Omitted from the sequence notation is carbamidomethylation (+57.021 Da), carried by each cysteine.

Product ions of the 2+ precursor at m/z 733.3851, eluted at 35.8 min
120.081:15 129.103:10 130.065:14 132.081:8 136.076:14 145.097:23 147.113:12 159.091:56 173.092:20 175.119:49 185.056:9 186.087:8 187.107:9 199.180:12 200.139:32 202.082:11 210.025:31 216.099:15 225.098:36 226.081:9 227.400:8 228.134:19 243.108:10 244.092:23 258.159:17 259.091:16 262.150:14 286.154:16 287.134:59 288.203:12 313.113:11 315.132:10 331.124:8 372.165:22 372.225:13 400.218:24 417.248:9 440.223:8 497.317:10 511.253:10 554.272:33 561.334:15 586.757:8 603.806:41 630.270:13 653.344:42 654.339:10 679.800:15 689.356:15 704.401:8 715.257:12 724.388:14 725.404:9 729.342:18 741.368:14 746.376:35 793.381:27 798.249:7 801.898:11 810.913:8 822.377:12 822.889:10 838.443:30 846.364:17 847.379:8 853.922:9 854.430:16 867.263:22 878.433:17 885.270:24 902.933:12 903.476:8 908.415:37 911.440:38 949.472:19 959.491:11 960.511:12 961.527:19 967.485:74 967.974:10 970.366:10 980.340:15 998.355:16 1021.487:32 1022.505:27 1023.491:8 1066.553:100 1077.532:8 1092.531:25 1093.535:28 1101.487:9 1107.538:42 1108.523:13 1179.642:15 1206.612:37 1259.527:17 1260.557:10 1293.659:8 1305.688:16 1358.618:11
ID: TANIVENYATLTR
Confidence: secure, 99%
Mass error: -1.1 ppm | Matched intensity: 26% | Bond coverage: 9 of 12 | Species: Escherichia coli
Marked peaks:
y9: 1066.553
y8: 967.485
b3: 287.134
y1: 175.119
y7: 838.443
b4: 400.218
a2: 145.097
b2: 173.092
y8-H2O: 949.472
y2-H2O: 258.159
y10: 1179.642
y5: 561.334
y6: 724.388
immonium Y: 136.076
y3-NH3: 372.225
y11: 1293.659
b10: 1077.532

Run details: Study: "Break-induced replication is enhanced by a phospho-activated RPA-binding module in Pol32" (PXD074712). Organisms in this study: Escherichia coli and Saccharomyces cerevisiae. Sample conditions: material: recombinant Trx-Pol32 RBM (aa 248-264) fusion protein expressed in E. coli; treatment: in vitro kinase reaction with TAP-tagged Cdc7. Protein digestion was performed with trypsin. Which instrument and fragmentation? Orbitrap Exploris 480 and HCD.